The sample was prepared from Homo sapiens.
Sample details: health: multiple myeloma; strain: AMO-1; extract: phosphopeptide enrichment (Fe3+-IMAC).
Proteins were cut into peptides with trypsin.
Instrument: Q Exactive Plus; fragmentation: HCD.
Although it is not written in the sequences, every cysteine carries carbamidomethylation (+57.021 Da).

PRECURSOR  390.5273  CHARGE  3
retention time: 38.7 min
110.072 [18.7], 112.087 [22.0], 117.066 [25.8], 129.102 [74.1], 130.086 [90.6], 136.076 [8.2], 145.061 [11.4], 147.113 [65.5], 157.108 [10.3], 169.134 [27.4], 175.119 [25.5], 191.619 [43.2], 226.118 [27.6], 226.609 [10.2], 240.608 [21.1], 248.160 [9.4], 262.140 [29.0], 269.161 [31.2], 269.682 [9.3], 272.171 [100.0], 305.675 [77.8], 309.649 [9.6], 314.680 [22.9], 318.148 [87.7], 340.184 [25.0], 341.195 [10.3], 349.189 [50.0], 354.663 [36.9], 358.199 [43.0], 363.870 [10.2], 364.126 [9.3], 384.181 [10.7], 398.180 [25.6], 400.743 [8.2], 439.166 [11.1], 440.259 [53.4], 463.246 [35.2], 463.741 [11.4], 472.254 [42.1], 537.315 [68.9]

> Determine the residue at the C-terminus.
K, that is, lysine.

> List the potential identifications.
RRS(+79.97)LDSIDK
Match probability: 95%

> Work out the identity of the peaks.
y1-NH3+ (130.086), b5-H3PO4++ (305.675), y1-H2O+ (129.102), y1+ (147.113), b6-H3PO4++ (349.189), b3-H3PO4++ (191.619), y3-NH3+ (358.199), b5++ (354.663), b8-H3PO4++ (463.246), y2+ (262.140), b6++ (398.180), imm(R-NH3) (112.087), b3++ (240.608), b2++ (157.108), b4-H3PO4++ (248.160)

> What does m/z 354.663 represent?
m/z 354.663 corresponds to b5++, i.e. the first 5 residues (RRSLD), charge 2+.